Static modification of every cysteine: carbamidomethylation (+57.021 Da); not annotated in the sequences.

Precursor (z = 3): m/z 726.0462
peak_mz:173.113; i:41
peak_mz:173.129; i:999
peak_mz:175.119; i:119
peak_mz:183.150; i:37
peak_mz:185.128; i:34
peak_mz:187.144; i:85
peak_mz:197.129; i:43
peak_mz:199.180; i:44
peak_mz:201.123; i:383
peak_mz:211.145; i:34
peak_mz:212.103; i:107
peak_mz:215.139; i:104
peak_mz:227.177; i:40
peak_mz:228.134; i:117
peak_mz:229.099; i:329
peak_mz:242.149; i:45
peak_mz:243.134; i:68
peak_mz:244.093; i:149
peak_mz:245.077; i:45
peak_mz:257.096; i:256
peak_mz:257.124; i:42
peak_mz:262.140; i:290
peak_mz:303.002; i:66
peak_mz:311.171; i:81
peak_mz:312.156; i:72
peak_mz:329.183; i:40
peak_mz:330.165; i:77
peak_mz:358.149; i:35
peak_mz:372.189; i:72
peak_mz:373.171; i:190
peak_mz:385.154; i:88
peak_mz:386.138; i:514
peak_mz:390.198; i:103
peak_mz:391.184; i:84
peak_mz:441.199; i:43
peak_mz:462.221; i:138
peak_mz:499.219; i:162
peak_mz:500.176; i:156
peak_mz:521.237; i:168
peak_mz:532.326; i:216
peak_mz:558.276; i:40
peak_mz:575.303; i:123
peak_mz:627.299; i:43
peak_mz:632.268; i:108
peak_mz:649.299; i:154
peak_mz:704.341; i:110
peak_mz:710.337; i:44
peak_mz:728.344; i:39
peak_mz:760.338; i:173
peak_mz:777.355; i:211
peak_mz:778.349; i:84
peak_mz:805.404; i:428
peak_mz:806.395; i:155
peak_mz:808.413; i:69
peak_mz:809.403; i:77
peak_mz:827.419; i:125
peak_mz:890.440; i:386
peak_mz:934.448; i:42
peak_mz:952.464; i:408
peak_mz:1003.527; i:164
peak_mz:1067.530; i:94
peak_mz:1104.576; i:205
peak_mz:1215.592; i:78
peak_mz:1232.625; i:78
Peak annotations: 262.140 (y2) | 390.198 (y3) | 521.237 (y4) | 649.299 (y5) | 777.355 (y6) | 890.440 (y7) | 1003.527 (y8) | 1104.576 (y9) | 1232.625 (y10) | 201.123 (b2) | 330.165 (b3) | 558.276 (b5) | 372.189 (y3-H2O) | 373.171 (y3-NH3) | 632.268 (y5-NH3) | 760.338 (y6-NH3) | 1215.592 (y10-NH3) | 312.156 (b3-H2O) | 728.344 (b7-H2O) | 827.419 (b8-H2O) | 173.129 (a2) | 187.144 (internal LT-CO) | 197.129 (internal LT-H2O) | 199.180 (internal LL-CO) | 215.139 (internal LT) | 227.177 (internal LL) | 228.134 (internal VQ) | 242.149 (internal LQ) | 244.093 (internal QD) | 245.077 (internal Q(deam)D) | 257.124 (internal QQ) | 311.171 (internal VQT-H2O) | 329.183 (internal VQT)
Peptide: TVQ(deam)DLTSVVQTLLQQMQDK (confident, 99%)
Chemical formula: C92H158N24O34S; Calculated mass: 2175.1093 Da; Explained intensity: 54%; Source protein: Heat shock factor-binding protein 1 (HSBP1, O75506); Protein's organism: Homo sapiens

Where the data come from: The sample was taken from Homo sapiens. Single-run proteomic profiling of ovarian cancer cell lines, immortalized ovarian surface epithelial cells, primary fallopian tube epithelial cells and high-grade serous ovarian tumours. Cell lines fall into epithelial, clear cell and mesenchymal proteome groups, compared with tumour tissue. Conditions of this sample: material: cell line; strain: HEYA8. Protein cleavage by trypsin. Dissociation method: HCD.